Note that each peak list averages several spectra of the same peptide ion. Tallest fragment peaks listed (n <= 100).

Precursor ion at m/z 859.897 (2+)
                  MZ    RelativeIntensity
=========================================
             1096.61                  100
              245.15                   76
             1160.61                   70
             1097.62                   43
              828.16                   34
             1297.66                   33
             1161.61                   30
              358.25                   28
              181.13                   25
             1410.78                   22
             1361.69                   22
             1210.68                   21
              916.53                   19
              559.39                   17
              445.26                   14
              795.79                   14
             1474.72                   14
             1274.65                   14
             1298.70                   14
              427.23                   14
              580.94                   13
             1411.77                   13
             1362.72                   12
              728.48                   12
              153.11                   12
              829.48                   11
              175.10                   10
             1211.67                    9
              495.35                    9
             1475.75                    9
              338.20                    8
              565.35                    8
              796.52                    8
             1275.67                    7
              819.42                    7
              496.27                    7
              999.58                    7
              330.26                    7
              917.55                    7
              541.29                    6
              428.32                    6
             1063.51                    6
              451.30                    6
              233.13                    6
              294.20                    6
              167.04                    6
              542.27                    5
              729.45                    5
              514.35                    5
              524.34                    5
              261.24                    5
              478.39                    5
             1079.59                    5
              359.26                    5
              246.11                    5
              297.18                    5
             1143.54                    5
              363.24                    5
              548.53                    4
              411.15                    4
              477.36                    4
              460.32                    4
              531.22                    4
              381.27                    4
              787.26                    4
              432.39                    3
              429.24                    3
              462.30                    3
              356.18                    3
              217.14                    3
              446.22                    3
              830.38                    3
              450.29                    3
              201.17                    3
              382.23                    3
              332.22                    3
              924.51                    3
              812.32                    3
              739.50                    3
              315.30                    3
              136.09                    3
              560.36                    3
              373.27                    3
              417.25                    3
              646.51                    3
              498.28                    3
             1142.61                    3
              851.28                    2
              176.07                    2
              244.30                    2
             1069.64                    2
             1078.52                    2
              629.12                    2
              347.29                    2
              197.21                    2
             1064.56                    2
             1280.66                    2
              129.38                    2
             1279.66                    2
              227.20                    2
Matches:
- PM[Oxidation]ISNPM[Oxidation]STYNLYR	firm
Formula: C74H115N19O24S2
Calculated mass: 1717.7804 Da
Matched intensity: 47%
Bond coverage: 12 of 13
Residues the ladder does not order: P1-M2
Peak labels:
136.09  imm. Y
175.10  y1
217.14  a2
227.20  b2-H2O
245.15  b2
330.26  a3
338.20  y2
358.25  b3
359.26  b3 isotope
417.25  a4
427.23  b4-H2O
445.26  b4
446.22  b4 isotope
451.30  y3
531.22  a5
541.29  b5-H2O
559.39  b5
560.36  b5 isotope
565.35  y4
580.94  y9(2+)
728.48  y5
729.45  y5 isotope
829.48  y6
830.38  y6 isotope
916.53  y7
917.55  y7 isotope
1063.51  y8
1064.56  y8 isotope
1142.61  y9-H2O
1143.54  y9-NH3
1160.61  y9
1161.61  y9 isotope
1274.65  y10
1275.67  y10 isotope
1361.69  y11
1362.72  y11 isotope
1474.72  y12
1475.75  y12 isotope

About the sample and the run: Biological source: Zea mays. The technique used to fragment the peptides was HCD. Fragment masses are of low resolution, good to about 0.5 m/z.